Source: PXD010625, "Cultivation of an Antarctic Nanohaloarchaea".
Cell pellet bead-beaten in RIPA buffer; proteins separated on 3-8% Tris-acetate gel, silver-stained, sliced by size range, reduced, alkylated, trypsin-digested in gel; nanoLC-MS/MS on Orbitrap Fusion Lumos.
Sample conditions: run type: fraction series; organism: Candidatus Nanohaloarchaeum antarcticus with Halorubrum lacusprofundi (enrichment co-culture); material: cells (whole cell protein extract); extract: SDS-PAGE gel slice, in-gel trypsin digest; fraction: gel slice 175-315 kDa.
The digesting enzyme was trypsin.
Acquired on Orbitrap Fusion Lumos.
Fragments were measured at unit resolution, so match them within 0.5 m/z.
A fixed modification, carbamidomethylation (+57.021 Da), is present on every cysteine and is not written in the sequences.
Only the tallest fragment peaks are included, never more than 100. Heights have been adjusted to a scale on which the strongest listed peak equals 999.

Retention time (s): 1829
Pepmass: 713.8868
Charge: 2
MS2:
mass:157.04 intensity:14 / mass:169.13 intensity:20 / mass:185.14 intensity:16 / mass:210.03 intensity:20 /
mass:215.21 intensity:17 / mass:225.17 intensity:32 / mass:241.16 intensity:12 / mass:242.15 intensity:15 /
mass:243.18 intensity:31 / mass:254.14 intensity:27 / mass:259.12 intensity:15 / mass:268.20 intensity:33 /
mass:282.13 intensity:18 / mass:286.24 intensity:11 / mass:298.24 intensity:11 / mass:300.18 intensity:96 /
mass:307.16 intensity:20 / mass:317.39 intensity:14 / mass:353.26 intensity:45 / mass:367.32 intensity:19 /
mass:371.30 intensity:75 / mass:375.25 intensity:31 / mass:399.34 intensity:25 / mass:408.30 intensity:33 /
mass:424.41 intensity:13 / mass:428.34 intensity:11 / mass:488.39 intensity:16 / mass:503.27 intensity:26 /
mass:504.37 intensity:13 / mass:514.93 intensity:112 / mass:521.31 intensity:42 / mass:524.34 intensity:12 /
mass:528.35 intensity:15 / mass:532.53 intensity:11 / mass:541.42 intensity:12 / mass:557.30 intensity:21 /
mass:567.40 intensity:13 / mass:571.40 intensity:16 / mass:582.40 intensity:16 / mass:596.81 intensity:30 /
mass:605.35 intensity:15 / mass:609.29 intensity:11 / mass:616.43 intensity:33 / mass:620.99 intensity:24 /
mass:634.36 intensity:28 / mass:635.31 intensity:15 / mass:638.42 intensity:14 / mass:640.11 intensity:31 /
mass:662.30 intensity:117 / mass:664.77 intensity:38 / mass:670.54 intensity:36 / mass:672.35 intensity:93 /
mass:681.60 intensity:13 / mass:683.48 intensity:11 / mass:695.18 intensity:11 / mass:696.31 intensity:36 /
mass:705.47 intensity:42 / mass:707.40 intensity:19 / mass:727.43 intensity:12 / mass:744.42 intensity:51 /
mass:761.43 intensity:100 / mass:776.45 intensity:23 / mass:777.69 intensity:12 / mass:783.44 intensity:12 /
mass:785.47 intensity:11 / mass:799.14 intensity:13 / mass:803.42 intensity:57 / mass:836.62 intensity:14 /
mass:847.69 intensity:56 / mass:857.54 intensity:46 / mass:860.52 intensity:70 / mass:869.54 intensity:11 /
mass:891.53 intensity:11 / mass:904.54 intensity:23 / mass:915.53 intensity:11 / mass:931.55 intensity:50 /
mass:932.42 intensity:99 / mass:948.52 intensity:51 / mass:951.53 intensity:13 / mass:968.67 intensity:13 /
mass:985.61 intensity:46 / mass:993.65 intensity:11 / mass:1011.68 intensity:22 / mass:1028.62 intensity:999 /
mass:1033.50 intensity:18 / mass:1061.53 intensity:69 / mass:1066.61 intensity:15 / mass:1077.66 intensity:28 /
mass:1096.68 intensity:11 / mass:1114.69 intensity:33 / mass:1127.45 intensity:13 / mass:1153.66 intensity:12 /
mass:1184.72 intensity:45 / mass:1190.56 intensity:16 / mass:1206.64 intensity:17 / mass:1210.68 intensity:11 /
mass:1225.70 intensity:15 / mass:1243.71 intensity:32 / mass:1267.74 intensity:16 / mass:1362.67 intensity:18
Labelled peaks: 662.30 = y7 | 761.43 = y8 | 860.52 = y9 | 931.55 = y10 | 1028.62 = y11 | 514.93 = y11 2+ | 1184.72 = y13 | 243.18 = b2 | 300.18 = b3 | 399.34 = b4 | 744.42 = y8-NH3 | 225.17 = b2-H2O | 1077.66 = b12-NH3 | 371.30 = a4
Likeliest peptide: ELGVPAVVGTGNGTR, very high
PTMs: none; Formula: C60H103N19O21; Precursor mass error: +1.0 ppm; Explained intensity: 48%; Backbone bonds with an ion: 7 of 14; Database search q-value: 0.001; Residues whose order the peaks leave open: E1-L2, G9-R15